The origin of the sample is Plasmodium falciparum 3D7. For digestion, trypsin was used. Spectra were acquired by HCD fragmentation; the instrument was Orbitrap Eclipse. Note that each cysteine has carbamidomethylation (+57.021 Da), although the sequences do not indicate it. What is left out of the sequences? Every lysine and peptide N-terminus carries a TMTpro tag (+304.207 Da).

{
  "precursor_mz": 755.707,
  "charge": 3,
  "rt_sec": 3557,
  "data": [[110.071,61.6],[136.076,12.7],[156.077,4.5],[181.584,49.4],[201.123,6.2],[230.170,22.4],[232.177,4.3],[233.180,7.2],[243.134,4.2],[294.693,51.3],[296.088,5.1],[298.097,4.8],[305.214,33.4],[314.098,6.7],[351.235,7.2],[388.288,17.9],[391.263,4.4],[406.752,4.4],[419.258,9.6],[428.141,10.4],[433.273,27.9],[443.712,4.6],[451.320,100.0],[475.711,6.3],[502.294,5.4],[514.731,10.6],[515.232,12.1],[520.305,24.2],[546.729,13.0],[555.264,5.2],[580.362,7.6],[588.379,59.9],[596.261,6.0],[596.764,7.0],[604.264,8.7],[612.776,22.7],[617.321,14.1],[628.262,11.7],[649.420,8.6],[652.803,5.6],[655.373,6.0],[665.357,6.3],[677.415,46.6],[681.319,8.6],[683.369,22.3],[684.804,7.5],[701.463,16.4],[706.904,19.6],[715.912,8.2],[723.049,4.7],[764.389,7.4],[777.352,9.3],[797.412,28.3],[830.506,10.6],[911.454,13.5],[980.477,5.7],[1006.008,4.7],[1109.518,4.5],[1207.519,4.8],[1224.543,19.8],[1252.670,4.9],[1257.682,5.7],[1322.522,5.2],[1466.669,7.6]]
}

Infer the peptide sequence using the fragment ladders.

The precursor, m/z 755.707 with charge state 3+, has neutral mass 2264.099 Da.

y series read C-terminus first; origin at water plus a proton (19.018):
y1 451.320: +432.302 = K(+304.21)
y2 588.379: +137.059 = H
y3 701.463: +113.084 = L/I
y4 830.506: +129.043 = E
Subtracting the last y ion from MH+: 1434.60 = an unread stretch

b ladder (N-terminus first), start = proton (1.007):
b1 433.273: +432.266 = Q with the terminal +304.21
b2 520.305: +87.032 = S
b3 683.369: +163.064 = Y
b4 797.412: +114.043 = N
b5 911.454: +114.042 = N
b? 1322.522: +411.068 = an unread stretch

b 1322.522 plus y 830.506 differs from the neutral mass plus two protons by 113.09 = L/I

Together the steps give QSYNN[411.068]LELHK, with each open stretch written as its mass. L stands for leucine or isoleucine, which have the same mass.

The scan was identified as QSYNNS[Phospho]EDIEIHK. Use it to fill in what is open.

411.068: S[Phospho]ED, 411.068 by calculation
Whole peptide: calculated 2264.097 Da, measured 2264.099.

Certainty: 99%
Marked peaks: 110.071 -> Imm-H, 136.076 -> Imm-Y, 243.134 -> internal IE, 294.693 -> y_2^2, 305.214 -> tag ion, 351.235 -> y_3^2, 406.752 -> y_4-H2O^2, 433.273 -> b_1, 451.320 -> y_1, 502.294 -> b_2-H2O, 520.305 -> b_2, 588.379 -> y_2, 655.373 -> a_3, 665.357 -> b_3-H2O, 683.369 -> b_3, 701.463 -> y_3, 723.049 -> p-H3PO4^3, 797.412 -> b_4, 830.506 -> y_4, 911.454 -> b_5, 980.477 -> b_6-H3PO4, 1109.518 -> b_7-H3PO4, 1224.543 -> b_8-H3PO4, 1322.522 -> b_8, 1466.669 -> b_10-H3PO4